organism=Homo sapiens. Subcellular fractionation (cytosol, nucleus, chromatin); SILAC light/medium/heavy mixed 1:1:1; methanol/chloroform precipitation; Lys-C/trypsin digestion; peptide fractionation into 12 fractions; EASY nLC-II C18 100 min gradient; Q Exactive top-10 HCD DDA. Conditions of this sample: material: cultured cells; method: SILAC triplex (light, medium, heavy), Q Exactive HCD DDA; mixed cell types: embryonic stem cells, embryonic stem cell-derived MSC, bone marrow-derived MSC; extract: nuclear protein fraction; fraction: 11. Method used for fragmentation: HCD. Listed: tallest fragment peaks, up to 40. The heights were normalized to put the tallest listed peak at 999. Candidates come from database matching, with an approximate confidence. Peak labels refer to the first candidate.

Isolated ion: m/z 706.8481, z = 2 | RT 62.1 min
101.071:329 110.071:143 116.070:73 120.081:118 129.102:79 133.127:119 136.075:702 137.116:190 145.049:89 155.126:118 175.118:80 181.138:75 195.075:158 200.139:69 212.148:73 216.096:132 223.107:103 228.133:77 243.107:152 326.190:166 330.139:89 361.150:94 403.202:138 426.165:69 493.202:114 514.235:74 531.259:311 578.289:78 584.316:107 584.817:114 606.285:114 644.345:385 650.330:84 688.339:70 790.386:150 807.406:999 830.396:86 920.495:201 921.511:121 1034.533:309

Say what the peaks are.
imm Q (101.071) | imm Y (136.075) | internal NI-CO (200.139) | internal SQ (216.096) | a2 (223.107) | internal NI (228.133) | internal QN (243.107) | internal SQN (330.139) | b3-H2O (361.150) | y3 (403.202) | b4 (493.202) | y4-NH3 (514.235) | y4 (531.259) | a5 (578.289) | b5 (606.285) | y5 (644.345) | y6-NH3 (790.386) | y6 (807.406) | y7 (920.495) | y8 (1034.533)

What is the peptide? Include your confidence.
YSQNIYIQNRN 99%

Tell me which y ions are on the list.
y3, y4, y5, y6, y7 and y8.

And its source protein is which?
Plakophilin-2 (PKP2, Q99959), residues 626 to 636.

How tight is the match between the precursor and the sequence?
The calculated m/z comes out at 706.8495, for an error of -2.0 ppm.